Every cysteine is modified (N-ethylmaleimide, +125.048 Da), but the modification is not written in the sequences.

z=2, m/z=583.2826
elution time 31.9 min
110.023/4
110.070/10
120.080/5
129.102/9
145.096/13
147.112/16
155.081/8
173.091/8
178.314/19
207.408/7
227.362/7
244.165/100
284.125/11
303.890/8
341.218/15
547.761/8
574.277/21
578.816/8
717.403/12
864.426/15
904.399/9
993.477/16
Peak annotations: y1-H2O = 129.10, a2 = 145.10, y1 = 147.11, b2-H2O = 155.08, b2 = 173.09, y2 = 244.17, b3-H2O = 284.13, y9²⁺ = 547.76, precursor-H2O²⁺ = 574.28, y7 = 864.43, y8 = 993.48
Assignment: ATEM(ox)QTMIPK
Estimated confidence: low, 60%
Close rivals: ATEMQTM(ox)IPK (very low, 35%)
These differ only in where the modification sits.
Measured neutral mass: 1164.551 Da

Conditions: Species listed for the study: Yarrowia lipolytica and Rhodotorula toruloides. Recorded for this sample: strain: IFO0880; material: cells; method: label-free data-dependent acquisition, Orbitrap Fusion Lumos. Proteolytic enzyme: trypsin. Peptides were fragmented with HCD.